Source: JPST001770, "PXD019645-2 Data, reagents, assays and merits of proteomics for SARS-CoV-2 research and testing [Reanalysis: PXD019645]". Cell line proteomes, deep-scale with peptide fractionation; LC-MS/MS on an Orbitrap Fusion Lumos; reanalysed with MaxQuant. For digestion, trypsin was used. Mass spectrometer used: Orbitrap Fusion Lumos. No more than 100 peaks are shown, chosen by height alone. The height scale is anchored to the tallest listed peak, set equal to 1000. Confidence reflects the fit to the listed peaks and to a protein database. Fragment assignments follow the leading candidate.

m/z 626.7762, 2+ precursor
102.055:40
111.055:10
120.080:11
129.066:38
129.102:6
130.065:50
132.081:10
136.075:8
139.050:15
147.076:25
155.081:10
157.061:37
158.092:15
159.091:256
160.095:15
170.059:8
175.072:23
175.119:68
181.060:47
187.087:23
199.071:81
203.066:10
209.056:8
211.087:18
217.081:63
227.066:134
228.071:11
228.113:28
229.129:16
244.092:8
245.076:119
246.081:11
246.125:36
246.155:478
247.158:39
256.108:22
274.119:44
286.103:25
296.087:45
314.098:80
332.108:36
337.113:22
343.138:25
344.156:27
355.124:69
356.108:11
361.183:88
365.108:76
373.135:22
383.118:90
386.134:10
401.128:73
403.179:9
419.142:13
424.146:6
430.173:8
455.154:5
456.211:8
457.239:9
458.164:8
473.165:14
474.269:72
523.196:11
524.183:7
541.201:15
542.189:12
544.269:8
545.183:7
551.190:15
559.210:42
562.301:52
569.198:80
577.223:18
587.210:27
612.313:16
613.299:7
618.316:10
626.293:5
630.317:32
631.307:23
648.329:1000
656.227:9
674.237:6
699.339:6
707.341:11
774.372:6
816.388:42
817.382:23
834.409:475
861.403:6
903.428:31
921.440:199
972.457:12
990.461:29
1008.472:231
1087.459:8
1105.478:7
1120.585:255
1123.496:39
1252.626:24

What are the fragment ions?
175.119 -> y1 +R, 246.155 -> y2 +A, 361.183 -> y3 +D, 474.269 -> y4 +L, 648.329 -> y6 +SS, 834.409 -> y7 +W, 921.440 -> y8 +S, 1008.472 -> y9 +S, 1123.496 -> y10 +D, 245.076 -> b2 +ED, 332.108 -> b3 +S, 419.142 -> b4 +S, 158.092 -> y1-17, 229.129 -> y2-17, 344.156 -> y3-17, 457.239 -> y4-17, 544.269 -> y5-17, 630.317 -> y6-18, 631.307 -> y6-17, 817.382 -> y7-17, 903.428 -> y8-18, 990.461 -> y9-18, 227.066 -> b2-18, 314.098 -> b3-18, 401.128 -> b4-18, 587.210 -> b5-18, 674.237 -> b6-18, 102.055 -> a1, 217.081 -> a2, 147.076 -> int. SS-28, 157.061 -> int. SS-18, 175.072 -> int. SS, 203.066 -> int. DS, 246.125 -> int. SW-28, 256.108 -> int. SW-18, 274.119 -> int. SW, 403.179 -> int. SSLD, 159.091 -> imm W, 160.095 -> imm W M+1, 228.071 -> b2-18 M+1, 246.081 -> b2 M+1, 247.158 -> y2 M+1

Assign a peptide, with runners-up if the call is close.
EDSSWSSLDAR, 0.99